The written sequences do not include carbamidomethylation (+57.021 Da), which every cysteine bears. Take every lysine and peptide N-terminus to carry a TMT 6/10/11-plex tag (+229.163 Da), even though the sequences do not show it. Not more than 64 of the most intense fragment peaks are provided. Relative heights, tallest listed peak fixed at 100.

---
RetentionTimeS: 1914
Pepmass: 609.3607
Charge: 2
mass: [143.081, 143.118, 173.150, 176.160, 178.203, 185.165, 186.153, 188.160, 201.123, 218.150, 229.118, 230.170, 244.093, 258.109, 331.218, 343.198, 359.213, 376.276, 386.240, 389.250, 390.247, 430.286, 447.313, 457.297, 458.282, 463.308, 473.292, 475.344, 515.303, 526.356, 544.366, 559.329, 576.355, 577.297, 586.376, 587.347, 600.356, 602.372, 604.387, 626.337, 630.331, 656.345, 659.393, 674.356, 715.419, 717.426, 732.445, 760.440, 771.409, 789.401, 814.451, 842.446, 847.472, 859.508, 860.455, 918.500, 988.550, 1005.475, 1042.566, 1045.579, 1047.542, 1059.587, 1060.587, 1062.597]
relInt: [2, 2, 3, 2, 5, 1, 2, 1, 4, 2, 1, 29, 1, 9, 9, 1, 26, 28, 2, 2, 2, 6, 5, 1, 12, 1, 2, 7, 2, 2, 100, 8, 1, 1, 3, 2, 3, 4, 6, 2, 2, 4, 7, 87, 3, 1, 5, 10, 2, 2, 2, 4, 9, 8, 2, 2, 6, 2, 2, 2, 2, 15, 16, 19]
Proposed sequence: EVTDPAK (99%)
PTMs: only the fixed ones | Molecular formula: C48[13C]8H94N10[15N]2O17 | Monoisotopic mass: 1216.7069 Da | Backbone bonds with an ion: 6 of 6 | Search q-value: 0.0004 | From protein: Alpha-2-HS-glycoprotein (Ahsg, P29699) | Species: Mus musculus | Order taken from the database: none
Peaks accounted for:
y3	544.366
b4	674.356
cleaved tag	230.170
y1	376.276
b1	359.213
b2	458.282
y5	760.440
a1	331.218
b3	559.329
y6	859.508
y4	659.393
a2	430.286
y2	447.313
b6	842.446
int. VT	201.123
b4-H2O	656.345
p-H2O^2	600.356
a6	814.451
y3-H2O	526.356
b5	771.409

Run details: Biological source: Mus musculus. Experimental condition: run type: fraction series; material: liver; genotype: Hlcs floxed; time: 24 h fasted; tmt mix: eGFP-injected control and iCre-injected Hlcs liver knockout; fraction: 19. Digested with trypsin. Mass spectrometer Orbitrap Fusion Lumos, fragmentation HCD.